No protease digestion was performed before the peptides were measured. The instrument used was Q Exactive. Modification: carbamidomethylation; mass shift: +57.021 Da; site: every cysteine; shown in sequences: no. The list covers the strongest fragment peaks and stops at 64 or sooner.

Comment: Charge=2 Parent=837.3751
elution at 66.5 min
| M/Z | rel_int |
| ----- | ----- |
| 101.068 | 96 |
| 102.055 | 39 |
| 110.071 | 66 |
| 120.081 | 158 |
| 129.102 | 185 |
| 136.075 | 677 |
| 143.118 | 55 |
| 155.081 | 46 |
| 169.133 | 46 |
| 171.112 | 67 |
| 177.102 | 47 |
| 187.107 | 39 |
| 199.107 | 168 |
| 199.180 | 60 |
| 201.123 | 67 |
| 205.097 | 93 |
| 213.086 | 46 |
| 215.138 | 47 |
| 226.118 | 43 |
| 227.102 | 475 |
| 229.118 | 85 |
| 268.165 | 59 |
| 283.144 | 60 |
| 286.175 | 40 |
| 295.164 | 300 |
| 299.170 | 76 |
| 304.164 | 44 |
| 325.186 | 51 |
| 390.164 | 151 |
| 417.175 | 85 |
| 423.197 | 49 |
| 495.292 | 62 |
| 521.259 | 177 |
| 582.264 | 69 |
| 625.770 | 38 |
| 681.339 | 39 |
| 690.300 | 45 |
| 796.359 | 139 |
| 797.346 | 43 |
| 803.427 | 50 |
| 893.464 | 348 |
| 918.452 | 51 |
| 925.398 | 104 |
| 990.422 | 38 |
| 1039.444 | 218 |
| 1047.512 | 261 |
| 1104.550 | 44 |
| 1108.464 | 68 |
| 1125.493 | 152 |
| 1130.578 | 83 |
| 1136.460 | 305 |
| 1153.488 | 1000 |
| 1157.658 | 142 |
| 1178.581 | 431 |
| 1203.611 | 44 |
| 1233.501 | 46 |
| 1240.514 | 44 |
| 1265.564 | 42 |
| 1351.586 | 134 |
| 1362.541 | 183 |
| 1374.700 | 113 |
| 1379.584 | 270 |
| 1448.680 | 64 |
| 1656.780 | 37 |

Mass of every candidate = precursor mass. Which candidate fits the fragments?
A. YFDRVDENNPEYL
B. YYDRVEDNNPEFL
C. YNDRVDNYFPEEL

A fits best.

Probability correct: 99%
Annotation: {"295.16": "y_2", "521.26": "y_4", "582.26": "b_4", "681.34": "b_5", "796.36": "b_6", "925.40": "b_7", "1039.44": "b_8", "1153.49": "b_9", "625.77": "b_10 2+", "1379.58": "b_11", "690.30": "b_11 2+", "1136.46": "b_9-NH3", "1233.50": "b_10-NH3", "1362.54": "b_11-NH3", "283.14": "a_2", "1125.49": "a_9", "1351.59": "a_11", "199.11": "PE-CO internal", "227.10": "PE internal", "390.16": "PEY internal", "102.06": "Imm-E", "120.08": "Imm-F", "136.08": "Imm-Y"}